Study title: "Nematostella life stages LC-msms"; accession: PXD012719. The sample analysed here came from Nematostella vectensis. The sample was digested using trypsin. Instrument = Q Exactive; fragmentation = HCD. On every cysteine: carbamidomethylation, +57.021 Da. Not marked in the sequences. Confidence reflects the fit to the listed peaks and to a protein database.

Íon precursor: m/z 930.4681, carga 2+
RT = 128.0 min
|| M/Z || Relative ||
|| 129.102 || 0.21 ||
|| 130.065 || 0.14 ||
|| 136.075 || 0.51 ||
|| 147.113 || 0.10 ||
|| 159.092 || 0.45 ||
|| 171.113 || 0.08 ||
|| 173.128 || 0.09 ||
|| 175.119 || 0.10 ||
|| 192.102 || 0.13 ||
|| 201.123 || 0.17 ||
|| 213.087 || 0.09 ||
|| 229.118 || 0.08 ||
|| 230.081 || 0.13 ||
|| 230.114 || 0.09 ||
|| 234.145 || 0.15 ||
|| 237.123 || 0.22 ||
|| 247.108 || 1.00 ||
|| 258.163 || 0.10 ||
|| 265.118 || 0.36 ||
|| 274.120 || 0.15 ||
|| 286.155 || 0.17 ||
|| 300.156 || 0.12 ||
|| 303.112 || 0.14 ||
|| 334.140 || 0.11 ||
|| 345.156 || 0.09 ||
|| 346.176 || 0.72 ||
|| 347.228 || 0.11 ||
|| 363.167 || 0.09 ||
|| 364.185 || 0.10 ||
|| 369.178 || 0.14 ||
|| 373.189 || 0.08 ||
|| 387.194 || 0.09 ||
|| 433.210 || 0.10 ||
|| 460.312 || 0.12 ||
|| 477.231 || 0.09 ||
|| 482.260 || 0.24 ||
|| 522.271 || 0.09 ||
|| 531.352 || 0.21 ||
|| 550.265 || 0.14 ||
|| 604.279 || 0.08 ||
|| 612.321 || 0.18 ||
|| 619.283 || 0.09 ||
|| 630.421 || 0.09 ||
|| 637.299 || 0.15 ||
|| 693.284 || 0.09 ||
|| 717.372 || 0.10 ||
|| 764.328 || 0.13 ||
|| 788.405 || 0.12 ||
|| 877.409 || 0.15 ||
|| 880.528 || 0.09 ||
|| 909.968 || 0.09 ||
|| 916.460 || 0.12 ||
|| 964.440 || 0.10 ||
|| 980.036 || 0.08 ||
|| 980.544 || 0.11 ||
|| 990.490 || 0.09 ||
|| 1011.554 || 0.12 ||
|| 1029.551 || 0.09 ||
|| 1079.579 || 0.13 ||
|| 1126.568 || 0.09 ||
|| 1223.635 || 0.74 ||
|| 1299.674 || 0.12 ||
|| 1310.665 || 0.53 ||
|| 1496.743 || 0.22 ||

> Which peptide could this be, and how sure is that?
YTVWSPDMSYVALLSK (0.99)

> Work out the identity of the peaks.
y1 147.113, y2 234.145, y3 347.228, y4 460.312, y5 531.352, y6 630.421, y9 1011.554, y11 1223.635, y11++ 612.321, y12 1310.665, y13 1496.743, b2 265.118, b3 364.185, b4 550.265, b5 637.299, y1-H2O 129.102, b2-H2O 247.108, b3-H2O 346.176, b5-H2O 619.283, a2 237.123, a4 522.271, internal VA 171.113, internal TV-CO 173.128, internal TV 201.123, internal PD 213.087, internal WS 274.120, internal VW 286.155, internal VWS 373.189, imm Y 136.075, imm W 159.092

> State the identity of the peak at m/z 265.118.
The ion b2 gives the peak at m/z 265.118; it corresponds to the first 2 residues (YT), charge 1+.

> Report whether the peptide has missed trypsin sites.
There are none.

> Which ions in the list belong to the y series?
y1, y2, y3, y4, y5, y6, y9, y11, y12 and y13.

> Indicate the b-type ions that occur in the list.
b2, b3, b4 and b5.